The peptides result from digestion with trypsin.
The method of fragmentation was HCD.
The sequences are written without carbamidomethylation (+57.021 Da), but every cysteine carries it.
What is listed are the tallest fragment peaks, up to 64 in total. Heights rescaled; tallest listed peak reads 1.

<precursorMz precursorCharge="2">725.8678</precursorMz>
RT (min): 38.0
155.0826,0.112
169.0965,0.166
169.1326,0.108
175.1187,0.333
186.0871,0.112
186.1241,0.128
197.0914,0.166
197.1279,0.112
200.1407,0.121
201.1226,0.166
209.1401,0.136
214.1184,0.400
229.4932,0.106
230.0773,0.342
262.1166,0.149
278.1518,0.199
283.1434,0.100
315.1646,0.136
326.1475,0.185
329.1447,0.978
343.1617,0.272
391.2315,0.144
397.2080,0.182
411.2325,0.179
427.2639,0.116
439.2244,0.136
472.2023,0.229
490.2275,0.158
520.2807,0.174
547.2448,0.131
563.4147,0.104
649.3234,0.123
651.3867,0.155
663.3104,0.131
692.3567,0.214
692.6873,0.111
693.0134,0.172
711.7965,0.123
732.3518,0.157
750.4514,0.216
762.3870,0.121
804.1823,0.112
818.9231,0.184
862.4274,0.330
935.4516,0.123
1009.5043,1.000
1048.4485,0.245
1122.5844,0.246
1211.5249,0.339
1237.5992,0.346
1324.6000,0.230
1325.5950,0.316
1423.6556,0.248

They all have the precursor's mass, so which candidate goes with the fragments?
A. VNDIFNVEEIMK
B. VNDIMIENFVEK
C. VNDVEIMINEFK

VNDIFNVEEIMK, choice A. Matched b and y ions stand at 10 for A, 5 for B and 4 for C.

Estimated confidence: 99%
Assignments: 186.1241 a2 | 197.0914 b2-NH3 | 214.1184 b2 | 278.1518 y2 | 329.1447 b3 | 343.1617 internal-NDI | 391.2315 y3 | 472.2023 internal-NVEE | 490.2275 internal-NDIF | 520.2807 y4 | 649.3234 y5 | 862.4274 y7 | 1009.5043 y8 | 1122.5844 y9 | 1237.5992 y10
Looks chimeric with: VPGGNILVVLYDEEKEQDR, charge 3, m/z 725.04; its peaks: 175.1187 y1 | 197.1279 b2 | 547.2448 y4 | 750.4514 b8 | 1048.4485 y8 | 1324.6000 y10